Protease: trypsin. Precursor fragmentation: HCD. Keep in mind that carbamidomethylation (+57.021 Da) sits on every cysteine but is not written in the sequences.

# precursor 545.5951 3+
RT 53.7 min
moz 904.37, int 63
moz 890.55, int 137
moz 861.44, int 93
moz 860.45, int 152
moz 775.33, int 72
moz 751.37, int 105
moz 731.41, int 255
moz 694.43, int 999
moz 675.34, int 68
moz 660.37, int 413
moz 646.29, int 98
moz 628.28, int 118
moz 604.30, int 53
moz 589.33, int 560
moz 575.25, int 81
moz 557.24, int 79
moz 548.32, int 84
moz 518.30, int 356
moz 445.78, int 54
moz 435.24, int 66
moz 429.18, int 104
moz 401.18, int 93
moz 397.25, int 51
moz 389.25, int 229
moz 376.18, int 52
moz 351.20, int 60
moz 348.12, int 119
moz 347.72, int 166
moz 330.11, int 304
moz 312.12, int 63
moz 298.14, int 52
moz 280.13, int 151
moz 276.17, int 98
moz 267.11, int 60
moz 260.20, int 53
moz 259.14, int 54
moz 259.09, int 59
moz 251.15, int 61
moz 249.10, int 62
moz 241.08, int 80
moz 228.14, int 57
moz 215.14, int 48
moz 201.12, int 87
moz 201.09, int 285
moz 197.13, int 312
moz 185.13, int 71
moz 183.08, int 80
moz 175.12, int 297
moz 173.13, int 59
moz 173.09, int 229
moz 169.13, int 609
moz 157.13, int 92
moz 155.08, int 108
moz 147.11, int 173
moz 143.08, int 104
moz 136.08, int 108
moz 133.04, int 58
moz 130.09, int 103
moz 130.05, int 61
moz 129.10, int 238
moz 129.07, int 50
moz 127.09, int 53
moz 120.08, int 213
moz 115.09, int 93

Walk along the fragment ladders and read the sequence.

Precursor m/z 545.5951 at 3+ works out to 1633.763 Da neutral mass.

Take water plus a proton (19.018) as the start and read the y series from the C-terminus:
y1 175.12: +156.10 = R
y2 276.17: +101.05 = T
y3 389.25: +113.08 = L/I
y4 518.30: +129.05 = E
y5 589.33: +71.03 = A
y6 660.37: +71.04 = A
y7 731.41: +71.04 = A
y8 860.45: +129.04 = E
MH+ exceeds the last y ion by 774.32, corresponding to residues left unassigned

From a start of one proton (1.007), the b ions read from the N-terminal end:
b2 201.09: +200.08 = a gap that may be A + E (this step gives no order)
b3 348.12: +147.03 = M(+15.99)
b5 575.25: +227.13 = a gap that may be A + R, or L/I + N, or Q + V (this step gives no order)
b6 646.29: +71.04 = A
b7 775.33: +129.04 = E
b8 904.37: +129.04 = E

What the steps support is [gap 200.08]M(ox)[gap 227.13]AEEAAAELTR; they leave the rest open. Read L as L or I.

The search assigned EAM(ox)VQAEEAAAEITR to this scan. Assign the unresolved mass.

200.08 Da is EA, whose residues add up to 200.080.
227.13 Da is VQ, whose residues add up to 227.127.
Total: 1633.762 Da calculated, 1633.763 Da from the precursor.

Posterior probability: 99%
Peak annotations: y5 = 589.33, y6 = 660.37, y4 = 518.30, int(IT-H2O) = 197.13, b3-H2O = 330.11, y1 = 175.12, b2 = 201.09, y7 = 731.41, a2 = 173.09, y3 = 389.25, y8 = 860.45, b3 = 348.12, b6-H2O = 628.28, b4-H2O = 429.18, int(AA) = 143.08, y2 = 276.17, b6 = 646.29, int(AA-CO) = 115.09, b5 = 575.25, int(EE-H2O) = 241.08, b2-H2O = 183.08, b5-H2O = 557.24, b7 = 775.33, b8 = 904.37, int(EE) = 259.09, int(VQ) = 228.14, y2-NH3 = 259.14, int(IT) = 215.14
Probably co-isolated: EAPVPSLHLK/2 at m/z 545.82, with y1 = 147.11, y2 = 260.20, b3 = 298.14, y3 = 397.25, y6 = 694.43, y8 = 890.55